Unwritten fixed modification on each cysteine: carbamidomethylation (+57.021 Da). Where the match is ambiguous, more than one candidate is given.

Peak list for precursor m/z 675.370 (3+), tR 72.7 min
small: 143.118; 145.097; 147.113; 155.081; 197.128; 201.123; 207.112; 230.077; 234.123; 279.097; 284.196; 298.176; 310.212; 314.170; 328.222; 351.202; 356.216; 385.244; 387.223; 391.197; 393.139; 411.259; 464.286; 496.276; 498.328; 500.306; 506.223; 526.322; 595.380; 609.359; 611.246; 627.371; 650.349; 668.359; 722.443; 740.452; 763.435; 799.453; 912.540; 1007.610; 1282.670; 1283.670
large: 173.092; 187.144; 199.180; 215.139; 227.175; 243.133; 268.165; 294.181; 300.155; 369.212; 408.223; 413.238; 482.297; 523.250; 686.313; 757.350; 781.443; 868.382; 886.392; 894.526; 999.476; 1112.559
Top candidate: ATLTILEGILLEAYDNFK, 99%
Modified residues: none
Intensity explained: 85%
Cleavages seen: 14 of 17
Precursor neutral mass: 2023.088 Da
Order not shown by the fragments: A1-T2, L3-T4, L6-E7
Fragment assignments:
a2	145.097
y1	147.113
b2-18	155.081
b2	173.092
internal TL-28	187.144
internal TL-18	197.128
internal IL-28	199.180
internal TL	215.139
internal IL	227.175
internal DN	230.077
internal LE	243.133
b3-18	268.165
internal YD	279.097
internal GIL	284.196
y2	294.181
internal LEG	300.155
internal LTI-18	310.212
internal LEA	314.170
internal LTI	328.222
internal ILE	356.216
b4-18	369.212
b4	387.223
y3-17	391.197
internal YDN	393.139
y3	408.223
internal ILEG	413.238
b5-18	482.297
b5	500.306
y4-17	506.223
y4	523.250
b6-18	595.380
y5	686.313
y6	757.350
b8-18	781.443
b8	799.453
y7-18	868.382
y7	886.392
b9-18	894.526
b9	912.540
y8	999.476
b10-18	1007.610
y9	1112.559
y11	1282.670
y11+i	1283.670

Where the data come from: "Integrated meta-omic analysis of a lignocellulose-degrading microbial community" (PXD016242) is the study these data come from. The peptides come from proteins digested with trypsin. The instrument was Q Exactive, and the fragmentation method was HCD.